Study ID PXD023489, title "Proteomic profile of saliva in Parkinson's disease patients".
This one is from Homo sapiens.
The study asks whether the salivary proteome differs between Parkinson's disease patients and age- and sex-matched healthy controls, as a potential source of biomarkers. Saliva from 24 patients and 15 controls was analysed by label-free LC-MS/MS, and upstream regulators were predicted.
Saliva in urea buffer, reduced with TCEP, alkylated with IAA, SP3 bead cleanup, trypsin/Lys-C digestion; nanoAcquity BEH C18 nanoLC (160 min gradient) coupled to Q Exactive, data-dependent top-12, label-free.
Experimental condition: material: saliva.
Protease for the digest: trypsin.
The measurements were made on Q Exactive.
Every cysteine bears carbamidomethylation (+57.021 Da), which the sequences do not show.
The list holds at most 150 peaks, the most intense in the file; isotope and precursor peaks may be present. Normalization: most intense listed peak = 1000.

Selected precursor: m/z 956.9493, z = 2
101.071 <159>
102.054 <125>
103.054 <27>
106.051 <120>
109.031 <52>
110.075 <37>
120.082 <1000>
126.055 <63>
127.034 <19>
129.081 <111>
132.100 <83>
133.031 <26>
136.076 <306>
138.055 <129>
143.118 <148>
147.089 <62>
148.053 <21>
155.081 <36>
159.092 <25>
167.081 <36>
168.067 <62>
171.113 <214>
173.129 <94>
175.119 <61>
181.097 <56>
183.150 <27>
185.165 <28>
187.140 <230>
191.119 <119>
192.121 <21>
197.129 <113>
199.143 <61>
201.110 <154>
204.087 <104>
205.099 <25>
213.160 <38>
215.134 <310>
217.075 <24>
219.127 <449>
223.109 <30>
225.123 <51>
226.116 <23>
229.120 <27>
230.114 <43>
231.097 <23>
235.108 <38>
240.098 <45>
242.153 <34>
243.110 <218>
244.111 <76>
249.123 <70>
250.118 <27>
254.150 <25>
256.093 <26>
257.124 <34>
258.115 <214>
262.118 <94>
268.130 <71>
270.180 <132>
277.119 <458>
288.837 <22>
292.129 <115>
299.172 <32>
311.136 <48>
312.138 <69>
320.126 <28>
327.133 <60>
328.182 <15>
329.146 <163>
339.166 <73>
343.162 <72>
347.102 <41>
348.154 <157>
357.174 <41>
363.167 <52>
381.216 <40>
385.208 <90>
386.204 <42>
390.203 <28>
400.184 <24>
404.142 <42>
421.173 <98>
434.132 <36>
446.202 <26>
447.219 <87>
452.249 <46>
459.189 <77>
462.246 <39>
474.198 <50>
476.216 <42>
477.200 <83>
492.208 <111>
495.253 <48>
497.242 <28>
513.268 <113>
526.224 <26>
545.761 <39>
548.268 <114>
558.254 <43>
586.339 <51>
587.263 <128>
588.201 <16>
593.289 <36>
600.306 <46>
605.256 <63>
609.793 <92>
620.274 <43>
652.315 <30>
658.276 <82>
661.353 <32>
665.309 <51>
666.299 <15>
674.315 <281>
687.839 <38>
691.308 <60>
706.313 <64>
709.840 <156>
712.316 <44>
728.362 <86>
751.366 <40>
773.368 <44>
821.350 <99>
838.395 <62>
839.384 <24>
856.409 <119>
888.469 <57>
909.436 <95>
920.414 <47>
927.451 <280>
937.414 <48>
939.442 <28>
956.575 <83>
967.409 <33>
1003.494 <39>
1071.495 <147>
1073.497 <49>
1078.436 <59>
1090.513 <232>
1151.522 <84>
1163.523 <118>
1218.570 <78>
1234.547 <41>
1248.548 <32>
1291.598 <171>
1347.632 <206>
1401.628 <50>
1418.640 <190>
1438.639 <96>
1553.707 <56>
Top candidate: GIVDQSQQAYQEAFEIS
Match probability: 99%
Calculated mass: 1911.8850 Da; Error: -0.5 ppm; Intensity explained: 38%; Species: Homo sapiens; Measured neutral mass: 1911.884 Da; Order not shown by the fragments: G1-I2, F14-I16
Fragment annotation:
101.071  imm Q
102.054  imm E
106.051  y1
120.082  imm F
136.076  imm Y
143.118  a2
171.113  b2
270.180  b3
311.136  internal QEA-H2O
329.146  internal QEA
343.162  internal VDQ
348.154  internal EAF
363.167  internal QAY
385.208  b4
390.203  internal FEI
421.173  internal YQE
476.216  internal QEAF
477.200  internal EAFE
492.208  internal AYQE
495.253  y4
513.268  b5
548.268  y5-H2O
600.306  b6
728.362  b7
838.395  b8-H2O
839.384  b8-NH3
856.409  b8
909.436  b9-H2O
927.451  b9
1073.497  b10-NH3
1090.513  b10
1218.570  b11
1347.632  b12
1401.628  b13-NH3
1418.640  b13